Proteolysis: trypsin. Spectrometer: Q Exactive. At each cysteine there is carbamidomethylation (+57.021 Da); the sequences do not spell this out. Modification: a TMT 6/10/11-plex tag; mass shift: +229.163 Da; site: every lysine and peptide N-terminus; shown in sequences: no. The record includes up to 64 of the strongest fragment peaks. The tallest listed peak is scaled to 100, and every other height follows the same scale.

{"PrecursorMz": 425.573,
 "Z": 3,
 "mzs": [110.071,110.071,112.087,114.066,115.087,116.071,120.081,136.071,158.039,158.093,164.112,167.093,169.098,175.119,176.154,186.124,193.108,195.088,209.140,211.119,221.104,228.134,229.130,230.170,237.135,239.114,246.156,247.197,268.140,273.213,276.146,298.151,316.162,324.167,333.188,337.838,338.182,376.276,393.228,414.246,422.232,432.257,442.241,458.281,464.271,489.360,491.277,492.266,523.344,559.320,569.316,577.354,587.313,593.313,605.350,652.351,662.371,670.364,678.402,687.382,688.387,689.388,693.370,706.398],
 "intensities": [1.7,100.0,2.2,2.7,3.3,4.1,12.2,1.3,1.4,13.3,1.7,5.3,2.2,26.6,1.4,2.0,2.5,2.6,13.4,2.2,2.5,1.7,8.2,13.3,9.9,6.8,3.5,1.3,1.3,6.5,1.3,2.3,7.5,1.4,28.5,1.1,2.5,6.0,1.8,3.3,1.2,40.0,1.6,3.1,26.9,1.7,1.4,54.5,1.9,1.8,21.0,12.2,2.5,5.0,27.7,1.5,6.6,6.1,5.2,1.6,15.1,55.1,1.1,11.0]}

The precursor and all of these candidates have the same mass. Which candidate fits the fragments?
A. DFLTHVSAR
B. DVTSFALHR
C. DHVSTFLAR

Result: A, DFLTHVSAR.

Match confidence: high
Peak assignments: 175.119: y(1) | 246.156: y(2) | 333.188: y(3) | 432.257: y(4) | 569.316: y(5) | 670.364: y(6) | 492.266: b(2) | 605.350: b(3) | 706.398: b(4) | 422.232: b(5) 2+ | 158.093: y(1)-NH3 | 229.130: y(2)-NH3 | 316.162: y(3)-NH3 | 414.246: y(4)-H2O | 652.351: y(6)-H2O | 688.387: b(4)-H2O | 464.271: a(2) | 577.354: a(3) | 678.402: a(4) | 209.140: HV-CO internal | 211.119: TH-CO internal | 221.104: TH-H2O internal | 237.135: HV internal | 239.114: TH internal | 324.167: HVS internal | 338.182: THV internal | 110.071: H immonium | 112.087: R-NH3 immonium | 120.081: F immonium | 230.170: whole tag